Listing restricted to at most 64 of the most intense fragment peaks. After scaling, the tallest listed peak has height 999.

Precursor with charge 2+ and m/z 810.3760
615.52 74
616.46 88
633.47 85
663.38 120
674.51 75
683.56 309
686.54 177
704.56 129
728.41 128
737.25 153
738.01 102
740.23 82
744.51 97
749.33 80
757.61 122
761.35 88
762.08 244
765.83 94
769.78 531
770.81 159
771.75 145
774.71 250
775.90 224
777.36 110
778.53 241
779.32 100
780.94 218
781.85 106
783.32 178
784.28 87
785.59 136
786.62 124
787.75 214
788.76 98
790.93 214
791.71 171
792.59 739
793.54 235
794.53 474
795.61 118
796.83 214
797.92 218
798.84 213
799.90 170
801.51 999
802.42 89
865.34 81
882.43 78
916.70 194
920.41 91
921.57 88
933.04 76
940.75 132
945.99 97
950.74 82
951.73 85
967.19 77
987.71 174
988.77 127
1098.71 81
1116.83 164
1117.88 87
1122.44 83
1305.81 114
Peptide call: SSESIEATENAADAPK 90%
Mods: none
Chemical formula: C65H106N18O30
Monoisotopic mass: 1618.7322 Da
Precursor error: +3.2 ppm
Bond coverage: 4 of 15
Protein match: Uncharacterized protein (SELMODRAFT_447060, D8SWC1)
Protein positions: 51-66
What each peak is: 801.51 is precursor-H2O^2 | 916.70 is y9 | 686.54 is y7 or b7-H2O | 987.71 is y10 | 1116.83 is y11 | 704.56 is b7 | 988.77 is y10 isotope | 1305.81 is b13 | 1117.88 is y11 isotope | 633.47 is b6

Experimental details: organism=Selaginella moellendorffii. Sample details: run type: fraction series; material: green tissue; extract: native protein extract, size exclusion chromatography; fraction: SEC fraction 04. Protease used: trypsin. MS/MS acquired on Orbitrap Fusion Lumos. MS2 resolution: low (0.5 m/z tolerance).